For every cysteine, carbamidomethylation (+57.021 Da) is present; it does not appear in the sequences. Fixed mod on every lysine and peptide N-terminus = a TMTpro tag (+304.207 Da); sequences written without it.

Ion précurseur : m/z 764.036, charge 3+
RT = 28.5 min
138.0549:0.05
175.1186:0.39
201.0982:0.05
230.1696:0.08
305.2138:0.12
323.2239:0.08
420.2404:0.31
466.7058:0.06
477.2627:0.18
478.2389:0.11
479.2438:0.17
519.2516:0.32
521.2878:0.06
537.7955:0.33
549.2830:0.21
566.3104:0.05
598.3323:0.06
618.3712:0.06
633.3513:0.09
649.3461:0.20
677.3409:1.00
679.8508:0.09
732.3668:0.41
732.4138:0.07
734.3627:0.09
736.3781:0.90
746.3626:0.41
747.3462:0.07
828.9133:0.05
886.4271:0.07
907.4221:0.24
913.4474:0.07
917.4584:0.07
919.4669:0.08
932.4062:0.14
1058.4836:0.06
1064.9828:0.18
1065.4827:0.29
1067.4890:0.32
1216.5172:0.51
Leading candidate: GDVGIRGDP[Oxidation]GNP[Oxidation]GQDSQER
Conf.: low, 40%
Measured neutral mass: 2289.086 Da
Peak annotations:
* 175.1186 = y1
* 305.2138 = intact tag
* 466.7058 = y8^2
* 477.2627 = b2
* 519.2516 = y4
* 537.7955 = b8^2
* 633.3513 = b4
* 679.8508 = b11^2
* 736.3781 = b12^2
* 828.9133 = b14^2
* 886.4271 = b15^2
* 907.4221 = y17^2
* 932.4062 = y8
* 1216.5172 = y11

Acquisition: Sample from Homo sapiens. Cleavage enzyme: trypsin. Fragmentation was carried out by HCD, with Orbitrap Exploris 480 as the instrument.